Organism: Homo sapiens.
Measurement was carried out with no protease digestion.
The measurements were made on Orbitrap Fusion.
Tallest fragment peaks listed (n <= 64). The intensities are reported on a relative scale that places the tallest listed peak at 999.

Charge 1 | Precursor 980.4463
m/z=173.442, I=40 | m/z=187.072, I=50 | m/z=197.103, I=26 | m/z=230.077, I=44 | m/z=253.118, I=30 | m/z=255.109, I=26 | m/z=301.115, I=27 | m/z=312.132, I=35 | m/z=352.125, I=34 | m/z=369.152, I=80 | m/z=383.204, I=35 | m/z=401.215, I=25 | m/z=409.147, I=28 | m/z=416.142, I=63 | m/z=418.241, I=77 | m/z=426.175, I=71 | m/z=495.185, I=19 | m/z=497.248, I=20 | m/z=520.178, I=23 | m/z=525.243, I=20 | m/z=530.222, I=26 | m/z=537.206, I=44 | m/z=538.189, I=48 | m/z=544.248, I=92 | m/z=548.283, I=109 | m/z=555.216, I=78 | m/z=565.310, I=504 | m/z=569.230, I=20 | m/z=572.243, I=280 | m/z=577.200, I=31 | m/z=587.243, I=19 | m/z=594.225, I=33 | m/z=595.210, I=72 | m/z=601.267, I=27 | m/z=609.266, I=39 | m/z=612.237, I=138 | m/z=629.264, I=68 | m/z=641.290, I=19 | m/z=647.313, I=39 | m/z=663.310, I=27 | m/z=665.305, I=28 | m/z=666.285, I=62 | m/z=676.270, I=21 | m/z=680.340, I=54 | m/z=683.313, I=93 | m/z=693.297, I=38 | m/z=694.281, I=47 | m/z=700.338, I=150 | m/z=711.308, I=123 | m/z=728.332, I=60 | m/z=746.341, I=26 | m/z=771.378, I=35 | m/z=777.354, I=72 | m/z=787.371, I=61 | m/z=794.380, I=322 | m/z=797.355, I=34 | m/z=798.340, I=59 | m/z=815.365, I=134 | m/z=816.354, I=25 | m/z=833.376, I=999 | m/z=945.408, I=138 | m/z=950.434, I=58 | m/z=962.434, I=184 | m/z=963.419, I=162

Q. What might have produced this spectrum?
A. GENDRGVSF
Chance of being right: 0.99
Other candidates: none close

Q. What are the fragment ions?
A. b2 at 187.07, internal ND at 230.08, y2 at 253.12, b3 at 301.12, b4 at 416.14, a5 at 544.25, y5-NH3 at 548.28, b5-NH3 at 555.22, y5 at 565.31, b5 at 572.24, a6 at 601.27, b6-NH3 at 612.24, b6 at 629.26, y6-NH3 at 663.31, y6 at 680.34, a7 at 700.34, b7-NH3 at 711.31, b7 at 728.33, y7-NH3 at 777.35, a8 at 787.37, y7 at 794.38, b8-H2O at 797.36, b8-NH3 at 798.34, b8 at 815.37, p-H2O at 962.43, p-NH3 at 963.42

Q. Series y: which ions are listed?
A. y2, y5, y6 and y7.